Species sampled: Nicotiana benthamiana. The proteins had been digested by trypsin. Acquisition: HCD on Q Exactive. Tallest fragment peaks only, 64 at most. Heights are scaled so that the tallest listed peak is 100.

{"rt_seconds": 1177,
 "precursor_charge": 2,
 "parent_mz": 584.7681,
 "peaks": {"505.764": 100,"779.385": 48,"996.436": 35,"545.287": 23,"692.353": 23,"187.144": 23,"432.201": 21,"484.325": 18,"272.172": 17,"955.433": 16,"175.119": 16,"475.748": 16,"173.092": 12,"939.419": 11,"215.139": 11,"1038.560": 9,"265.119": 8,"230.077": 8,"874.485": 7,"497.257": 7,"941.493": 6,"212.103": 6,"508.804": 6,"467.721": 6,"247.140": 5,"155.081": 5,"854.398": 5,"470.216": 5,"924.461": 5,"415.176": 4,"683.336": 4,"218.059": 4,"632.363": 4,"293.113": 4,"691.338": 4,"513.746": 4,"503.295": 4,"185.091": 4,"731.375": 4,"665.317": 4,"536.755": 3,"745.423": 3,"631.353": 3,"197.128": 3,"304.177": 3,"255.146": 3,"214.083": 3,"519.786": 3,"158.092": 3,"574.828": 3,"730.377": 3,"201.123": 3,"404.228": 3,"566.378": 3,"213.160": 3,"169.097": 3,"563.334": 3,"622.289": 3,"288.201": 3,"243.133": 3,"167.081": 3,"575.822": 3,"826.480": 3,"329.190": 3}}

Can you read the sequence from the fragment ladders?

Precursor record: m/z 584.7681 | charge 2+ | neutral mass 1167.522 Da.

With water plus a proton (19.018) as the starting point, the y ladder from the C-terminus reads:
y1 175.119: +156.101 = R
y2 272.172: +97.053 = P
y3 432.201: +160.029 = C(+57.02)
y4 545.287: +113.086 = L/I
y5 692.353: +147.066 = F
y6 779.385: +87.032 = S
y7 939.419: +160.034 = C(+57.02)
y8 996.436: +57.017 = G
Interval from the last y ion to the full peptide (MH+): 172.09 = a gap, perhaps A + T

These singly charged ions give only part of the sequence: <172.09>GC[Carbamidomethyl]SFLC[Carbamidomethyl]PR. Any L could be I.

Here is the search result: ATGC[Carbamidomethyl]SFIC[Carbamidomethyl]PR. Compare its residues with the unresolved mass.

AT accounts for the 172.09 gap (calc. 172.085).
Its calculated mass is 1167.516 Da, and the precursor gives 1167.522.

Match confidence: 0.99
Matched peaks: 155.081: b2-H2O | 158.092: y1-NH3 | 173.092: b2 | 175.119: y1 | 212.103: b3-H2O | 255.146: y2-NH3 | 272.172: y2 | 415.176: y3-NH3 | 432.201: y3 | 470.216: y7(2+) | 545.287: y4 | 692.353: y5 | 779.385: y6 | 939.419: y7 | 996.436: y8